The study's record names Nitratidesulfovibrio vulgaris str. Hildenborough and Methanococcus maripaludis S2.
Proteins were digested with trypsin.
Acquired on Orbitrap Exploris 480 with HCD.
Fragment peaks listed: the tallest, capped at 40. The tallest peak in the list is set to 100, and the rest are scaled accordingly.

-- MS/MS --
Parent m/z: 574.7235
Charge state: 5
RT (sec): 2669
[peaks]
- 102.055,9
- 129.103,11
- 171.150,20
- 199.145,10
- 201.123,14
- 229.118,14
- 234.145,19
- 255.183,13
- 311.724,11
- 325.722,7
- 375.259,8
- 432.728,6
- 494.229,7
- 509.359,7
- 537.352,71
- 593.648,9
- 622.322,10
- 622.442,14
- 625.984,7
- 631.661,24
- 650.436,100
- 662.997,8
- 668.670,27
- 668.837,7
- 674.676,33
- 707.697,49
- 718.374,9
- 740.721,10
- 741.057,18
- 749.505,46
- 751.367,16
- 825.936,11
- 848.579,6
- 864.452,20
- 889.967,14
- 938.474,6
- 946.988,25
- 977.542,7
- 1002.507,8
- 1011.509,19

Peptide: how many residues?
The peptide has 26 residues.

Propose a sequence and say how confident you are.
#1 AVRPLIVVENGASKVTEEILEKMESK (99%)

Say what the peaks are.
immonium E: 102.055
y1-H2O: 129.103
internal VV-CO: 171.150
internal VV: 199.145
internal VT: 201.123
internal VE: 229.118
y2: 234.145
b6^2: 325.722
b7^2: 375.259
y7^2: 432.728
y4: 494.229
a5: 509.359
b5: 537.352
y16^3: 593.648
y5: 622.322
a6: 622.442
y17^3: 631.661
b6: 650.436
y11^2: 668.837
y18^3: 674.676
y19^3: 707.697
y12^2: 718.374
y20^3: 740.721
y20^3+i: 741.057
b7: 749.505
y6: 751.367
y14^2: 825.936
b8: 848.579
y7: 864.452
y16^2: 889.967
y17-NH3^2: 938.474
y17^2: 946.988
y8: 977.542
y18-H2O^2: 1002.507
y18^2: 1011.509

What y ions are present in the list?
y2, y4, y5, y6, y7, y8, y11, y12, y14, y16, y17, y18, y19 and y20.

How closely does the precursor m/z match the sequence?
+6.3 ppm, based on a calculated m/z of 574.7199.

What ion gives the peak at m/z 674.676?
m/z 674.676 is due to y18^3, that is, the last 18 residues (ENGASKVTEEILEKMESK), charge 3+.

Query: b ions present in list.
b5, b6, b7 and b8.